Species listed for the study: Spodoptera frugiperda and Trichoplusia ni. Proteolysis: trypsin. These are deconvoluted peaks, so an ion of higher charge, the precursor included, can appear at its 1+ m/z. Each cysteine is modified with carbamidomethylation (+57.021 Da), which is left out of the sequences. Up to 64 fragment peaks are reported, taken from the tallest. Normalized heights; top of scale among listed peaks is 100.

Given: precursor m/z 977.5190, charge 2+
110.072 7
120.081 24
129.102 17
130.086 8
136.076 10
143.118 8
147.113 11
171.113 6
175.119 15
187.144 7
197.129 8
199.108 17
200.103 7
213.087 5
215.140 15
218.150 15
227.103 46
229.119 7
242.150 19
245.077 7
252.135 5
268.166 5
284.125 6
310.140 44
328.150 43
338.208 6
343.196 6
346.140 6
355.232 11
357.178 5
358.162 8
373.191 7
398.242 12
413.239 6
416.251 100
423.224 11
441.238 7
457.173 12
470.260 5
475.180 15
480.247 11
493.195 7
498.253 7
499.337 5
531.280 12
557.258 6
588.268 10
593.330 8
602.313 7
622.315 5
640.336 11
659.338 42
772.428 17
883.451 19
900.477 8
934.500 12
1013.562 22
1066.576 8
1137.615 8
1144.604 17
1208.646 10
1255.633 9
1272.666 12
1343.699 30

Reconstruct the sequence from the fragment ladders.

Neutral precursor mass: 1953.023 Da, from m/z 977.5190 at charge 2+.

The y ions, taken from the C-terminus, build up from water plus a proton (19.018):
y1 147.113: +128.095 = K
y2 218.150: +71.037 = A
y4 416.251: +198.101 = a gap, perhaps P + T
y5 531.280: +115.029 = D
y6 602.313: +71.033 = A
y7 659.338: +57.025 = G
y8 772.428: +113.090 = L/I
y9 900.477: +128.049 = Q
y10 1013.562: +113.085 = L/I
y11 1144.604: +131.042 = M
y12 1272.666: +128.062 = Q
y13 1343.699: +71.033 = A
Remaining mass between the last y ion and MH+: 610.33 = a gap, not read here

The b ions, taken from the N-terminus, build up from a proton (1.007):
b2 171.113: +170.106 = a gap, perhaps A + V, or G + L/I
b3 268.166: +97.053 = P
b5 498.253: +230.087 = a gap, perhaps E + T

Given the precursor mass, the b ion at 498.253 and the y ion at 1343.699 break bonds that are 113.09 apart: L/I

That gives <gap 170.106>P<gap 230.087>LAQMLQLGAD<gap 198.101>AK; these steps do not settle the rest. L is written for L/I.

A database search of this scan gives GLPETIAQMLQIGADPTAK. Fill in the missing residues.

- GL: calculated 170.106, observed 170.106
- ET: calculated 230.090, observed 230.087
- PT: calculated 198.100, observed 198.101
Peptide mass: 1953.024 Da (calculated).

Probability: 0.99
Peak annotations: {"147.113": "y1", "218.150": "y2", "416.251": "y4", "531.280": "y5", "602.313": "y6", "659.338": "y7", "772.428": "y8", "900.477": "y9", "1013.562": "y10", "1144.604": "y11", "1272.666": "y12", "1343.699": "y13", "171.113": "b2", "268.166": "b3", "498.253": "b5", "129.102": "y1-H2O", "130.086": "y1-NH3", "398.242": "y4-H2O", "883.451": "y9-NH3", "1255.633": "y12-NH3", "480.247": "b5-H2O", "593.330": "b6-H2O", "143.118": "a2", "470.260": "a5", "187.144": "int TI-CO", "197.129": "int TI-H2O", "199.108": "int PT", "200.103": "int AQ", "213.087": "int DP", "215.140": "int TI", "227.103": "int PE", "242.150": "int LQ", "284.125": "int ADP", "310.140": "int PET-H2O", "328.150": "int PET", "355.232": "int LQI", "357.178": "int IGAD", "373.191": "int QML", "441.238": "int LPET", "640.336": "int PETIAQ"}